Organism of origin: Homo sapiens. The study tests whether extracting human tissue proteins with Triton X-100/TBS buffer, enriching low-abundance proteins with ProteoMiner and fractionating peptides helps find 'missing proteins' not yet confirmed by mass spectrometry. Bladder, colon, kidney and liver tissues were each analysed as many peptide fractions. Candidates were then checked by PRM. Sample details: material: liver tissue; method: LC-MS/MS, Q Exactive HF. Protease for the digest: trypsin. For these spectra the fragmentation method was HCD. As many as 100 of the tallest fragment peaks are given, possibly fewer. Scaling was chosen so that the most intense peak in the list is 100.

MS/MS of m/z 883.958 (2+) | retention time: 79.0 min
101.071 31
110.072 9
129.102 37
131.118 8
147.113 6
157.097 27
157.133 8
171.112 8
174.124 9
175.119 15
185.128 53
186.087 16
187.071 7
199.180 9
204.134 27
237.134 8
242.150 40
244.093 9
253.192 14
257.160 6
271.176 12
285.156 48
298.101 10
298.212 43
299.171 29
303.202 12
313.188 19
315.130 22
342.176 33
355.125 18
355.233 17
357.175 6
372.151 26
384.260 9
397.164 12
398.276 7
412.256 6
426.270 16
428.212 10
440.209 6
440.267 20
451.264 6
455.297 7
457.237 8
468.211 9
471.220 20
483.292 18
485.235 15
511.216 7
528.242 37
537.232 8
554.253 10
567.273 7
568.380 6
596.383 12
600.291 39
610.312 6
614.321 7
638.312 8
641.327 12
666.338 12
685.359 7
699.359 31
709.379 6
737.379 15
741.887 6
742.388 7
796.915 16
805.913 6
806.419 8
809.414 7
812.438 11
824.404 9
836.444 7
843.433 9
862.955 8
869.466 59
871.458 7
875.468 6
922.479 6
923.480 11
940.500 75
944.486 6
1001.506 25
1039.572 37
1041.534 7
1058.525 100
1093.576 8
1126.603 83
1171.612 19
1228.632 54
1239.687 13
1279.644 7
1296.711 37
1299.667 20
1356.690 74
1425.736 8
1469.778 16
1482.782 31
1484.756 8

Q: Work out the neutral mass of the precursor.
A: It comes to 1765.901 Da, via (m/z − 1.00728) × 2.

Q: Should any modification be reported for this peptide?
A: Yep: carbamylation on the N-terminus and carbamidomethylation on C13.

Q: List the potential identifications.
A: [Carbamyl]-LQGEGLSVAGIVC[Carbamidomethyl]HVGK
Posterior probability: 0.90

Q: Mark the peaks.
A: 101.071 -> Q immonium, 110.072 -> H immonium, 129.102 -> a1, 147.113 -> y1, 157.097 -> b1, 171.112 -> internal GL, 186.087 -> internal QG, 187.071 -> internal GE, 204.134 -> y2, 237.134 -> internal HV, 242.150 -> internal AGI, 244.093 -> internal GEG, 257.160 -> a2, 285.156 -> b2, 303.202 -> y3, 315.130 -> internal QGE, 342.176 -> b3, 357.175 -> internal GEGL, 372.151 -> internal QGEG, 397.164 -> internal VC[Carbamidomethyl]H, 440.267 -> y4, 471.220 -> b4, 511.216 -> b5-NH3, 528.242 -> b5, 600.291 -> y5, 641.327 -> b6, 699.359 -> y6, 741.887 -> y15++, 742.388 -> y15++ M+1, 796.915 -> y16-H2O++, 805.913 -> y16++, 806.419 -> y16++ M+1, 809.414 -> b8-H2O, 812.438 -> y7, 869.466 -> y8, 923.480 -> y9-NH3, 940.500 -> y9, 1039.572 -> y10, 1126.603 -> y11, 1239.687 -> y12, 1296.711 -> y13, 1425.736 -> y14, 1482.782 -> y15

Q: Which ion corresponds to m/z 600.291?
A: The ion observed at m/z 600.291 is y5. It represents the last 5 residues (CHVGK), charge 1+.